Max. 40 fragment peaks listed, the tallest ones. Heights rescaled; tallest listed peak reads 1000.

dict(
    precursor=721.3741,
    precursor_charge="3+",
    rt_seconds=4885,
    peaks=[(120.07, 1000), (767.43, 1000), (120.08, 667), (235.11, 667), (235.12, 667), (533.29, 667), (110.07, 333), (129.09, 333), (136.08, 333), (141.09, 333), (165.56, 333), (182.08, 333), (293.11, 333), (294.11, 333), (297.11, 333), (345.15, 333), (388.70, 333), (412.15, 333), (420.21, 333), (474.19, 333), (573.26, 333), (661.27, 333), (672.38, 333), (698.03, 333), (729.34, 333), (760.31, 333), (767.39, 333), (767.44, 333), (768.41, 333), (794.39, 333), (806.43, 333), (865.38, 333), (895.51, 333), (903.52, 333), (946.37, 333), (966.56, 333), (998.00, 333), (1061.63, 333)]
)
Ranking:
1. APFQEFTDFLAKPHIGESK, very likely
Mods: none
Elemental formula: C101H148N24O29
Explained intensity: 15%
Backbone bonds with an ion: 5 of 18
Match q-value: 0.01
Order not shown by the fragments: A1-E5, F6-A11, P13-H14, G16-K19
Assigned peaks:
m/z 420.21: y4
m/z 533.29: y5
m/z 767.39: y7
m/z 895.51: y8
m/z 573.26: b5
m/z 1061.63: y10-H2O

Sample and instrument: Sample from Chlamydomonas reinhardtii. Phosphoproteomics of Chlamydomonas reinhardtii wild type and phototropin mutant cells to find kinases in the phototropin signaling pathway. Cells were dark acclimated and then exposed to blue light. The proteins had been digested by trypsin. Recorded on TripleTOF 5600.